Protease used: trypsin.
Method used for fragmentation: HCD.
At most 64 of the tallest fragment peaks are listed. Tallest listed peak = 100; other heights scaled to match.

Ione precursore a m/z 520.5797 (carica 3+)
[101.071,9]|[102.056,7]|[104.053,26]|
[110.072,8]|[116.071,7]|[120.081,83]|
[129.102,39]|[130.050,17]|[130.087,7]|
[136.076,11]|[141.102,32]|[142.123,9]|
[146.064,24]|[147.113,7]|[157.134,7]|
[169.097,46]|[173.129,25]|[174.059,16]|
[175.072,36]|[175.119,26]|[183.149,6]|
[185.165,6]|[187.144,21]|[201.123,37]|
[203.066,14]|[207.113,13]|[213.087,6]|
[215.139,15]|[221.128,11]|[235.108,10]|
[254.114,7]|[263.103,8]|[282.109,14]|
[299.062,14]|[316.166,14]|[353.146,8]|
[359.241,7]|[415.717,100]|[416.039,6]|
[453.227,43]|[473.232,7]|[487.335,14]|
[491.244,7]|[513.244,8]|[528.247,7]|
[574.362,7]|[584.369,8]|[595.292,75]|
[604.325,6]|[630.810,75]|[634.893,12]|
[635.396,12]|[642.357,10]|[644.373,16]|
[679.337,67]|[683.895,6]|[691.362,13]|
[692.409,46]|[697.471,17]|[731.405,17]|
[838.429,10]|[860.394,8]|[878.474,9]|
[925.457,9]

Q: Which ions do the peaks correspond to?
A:
y6^2	415.717
imm. F	120.081
y9^2	595.292
y10^2	630.810
y11^2	679.337
internal-PA	169.097
y11^3	453.227
a2	175.072
internal-PA-28	141.102
y1	175.119
b3-18	282.109
b2	203.066
internal-PAF	316.166
y8-17^2	513.244
b4-18	353.146
y7^2	473.232
internal-PAFPD	528.247
imm. E	102.056
internal-PD	213.087

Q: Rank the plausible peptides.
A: DSPAFPDSPWRER - 0.99